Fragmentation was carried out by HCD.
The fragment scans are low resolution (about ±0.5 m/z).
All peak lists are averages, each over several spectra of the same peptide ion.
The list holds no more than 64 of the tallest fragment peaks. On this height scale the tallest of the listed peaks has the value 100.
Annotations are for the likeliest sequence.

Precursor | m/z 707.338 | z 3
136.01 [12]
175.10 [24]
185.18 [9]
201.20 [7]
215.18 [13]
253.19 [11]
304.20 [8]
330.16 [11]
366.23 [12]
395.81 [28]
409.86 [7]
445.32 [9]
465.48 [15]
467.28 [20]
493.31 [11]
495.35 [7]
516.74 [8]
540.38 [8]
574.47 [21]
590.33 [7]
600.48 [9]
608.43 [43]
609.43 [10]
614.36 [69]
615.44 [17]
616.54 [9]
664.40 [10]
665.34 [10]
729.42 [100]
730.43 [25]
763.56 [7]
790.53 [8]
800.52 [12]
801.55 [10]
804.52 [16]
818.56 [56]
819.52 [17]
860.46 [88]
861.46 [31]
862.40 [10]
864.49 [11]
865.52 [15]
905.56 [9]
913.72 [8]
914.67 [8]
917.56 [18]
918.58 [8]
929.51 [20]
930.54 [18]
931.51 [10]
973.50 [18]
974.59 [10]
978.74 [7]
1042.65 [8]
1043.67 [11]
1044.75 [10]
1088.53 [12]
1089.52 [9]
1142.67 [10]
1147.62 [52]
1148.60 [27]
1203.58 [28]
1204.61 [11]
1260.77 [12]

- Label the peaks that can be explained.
  - 175.10: y1 +R
- 304.20: y2 +E
- 467.28: y3 +Y
- 614.36: y4 +F
- 729.42: y5 +D
- 860.46: y6 +M
- 973.50: y7 +L
- 1088.53: y8 +D
- 1203.58: y9 +D
- 493.31: b4
- 608.43: b5 +D
- 818.56: b7 +PL
- 409.86: b7++
- 917.56: b8 +V
- 516.74: b9++ +D
- 1147.62: b10 +D
- 574.47: b10++
- 1260.77: b11 +L
- 590.33: b5-H2O
- 800.52: b7-H2O
- 215.18: a2
- 790.53: a7
- 136.01: Imm-Y
- 609.43: b5 M+1
- 615.44: y4 M+1
- 730.43: y5 M+1
- 819.52: b7 M+1
- 861.46: y6 M+1
- 918.58: b8 M+1
- 974.59: y7 M+1
- 1089.52: y8 M+1
- 1148.60: b10 M+1
- 1204.61: y9 M+1

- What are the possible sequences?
  IELHDPLVDDLMDFYER
Estimated confidence: 99%

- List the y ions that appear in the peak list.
  y1, y2, y3, y4, y5, y6, y7, y8 and y9.

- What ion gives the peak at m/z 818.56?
  The peak at m/z 818.56 is b7: the first 7 residues (IELHDPL), charge 1+.

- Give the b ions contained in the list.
  b4, b5, b7, b8, b9, b10 and b11.